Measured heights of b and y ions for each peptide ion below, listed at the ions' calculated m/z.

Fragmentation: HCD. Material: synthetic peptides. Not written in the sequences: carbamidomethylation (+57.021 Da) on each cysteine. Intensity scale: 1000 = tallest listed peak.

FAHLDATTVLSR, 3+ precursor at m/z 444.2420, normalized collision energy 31
175.119:140 = y1
188.121:20 = y3²⁺
219.113:20 = b2
237.655:30 = y4²⁺
262.151:280 = y2
292.645:30 = b5²⁺
328.164:10 = b6²⁺
356.172:170 = b3
375.235:1000 = y3
378.687:10 = b7²⁺
469.256:60 = b4
474.303:440 = y4
575.351:290 = y5
584.283:120 = b5
655.320:150 = b6
676.399:20 = y6
756.367:50 = b7
857.415:30 = b8

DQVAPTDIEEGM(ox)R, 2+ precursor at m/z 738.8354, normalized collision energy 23
244.093:630 = b2
343.161:750 = b3
379.176:30 = y3
414.198:480 = b4
508.218:30 = y4
532.240:250 = y9²⁺
567.758:190 = y10²⁺
617.293:50 = y11²⁺
637.261:50 = y5
750.345:30 = y6
840.410:10 = b8
865.372:20 = y7
966.420:30 = y8
1063.472:1000 = y9
1134.510:320 = y10
1233.578:90 = y11

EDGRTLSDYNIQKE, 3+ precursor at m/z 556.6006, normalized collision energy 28
148.060:413 = y1
245.077:93 = b2
259.153:133 = y4²⁺
276.155:973 = y2
316.174:67 = y5²⁺
336.669:13 = b6²⁺
380.185:27 = b7²⁺
397.706:173 = y6²⁺
404.214:720 = y3
437.699:67 = b8²⁺
455.219:13 = y7²⁺
458.199:27 = b4
498.735:40 = y8²⁺
517.298:707 = y4
519.230:93 = b9²⁺
559.247:53 = b5
576.252:160 = b10²⁺
631.341:1000 = y5
632.794:93 = b11²⁺
672.331:147 = b6
712.362:333 = y12²⁺
759.363:93 = b7
760.871:27 = b13²⁺
769.876:227 = y13²⁺
794.404:307 = y6
874.390:533 = b8
909.431:200 = y7
996.463:240 = y8
1037.453:133 = b9
1151.496:173 = b10
1264.580:40 = b11

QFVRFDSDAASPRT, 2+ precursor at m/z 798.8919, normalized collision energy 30
276.134:78 = b2
373.219:130 = y3
375.203:39 = b3
460.251:78 = y4
531.304:104 = b4
602.326:1000 = y6
611.794:39 = y11²⁺
661.328:52 = y12²⁺
717.353:65 = y7
739.363:312 = b13²⁺
793.399:455 = b6
804.385:468 = y8
919.412:104 = y9
995.458:714 = b8
1066.495:195 = b9
1137.532:91 = b10
1224.564:169 = b11

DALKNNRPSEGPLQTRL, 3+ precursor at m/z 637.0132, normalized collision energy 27
187.071:167 = b2
406.722:83 = b7²⁺
684.373:167 = y12²⁺
741.395:1000 = y13²⁺
805.442:667 = y14²⁺
861.984:167 = y15²⁺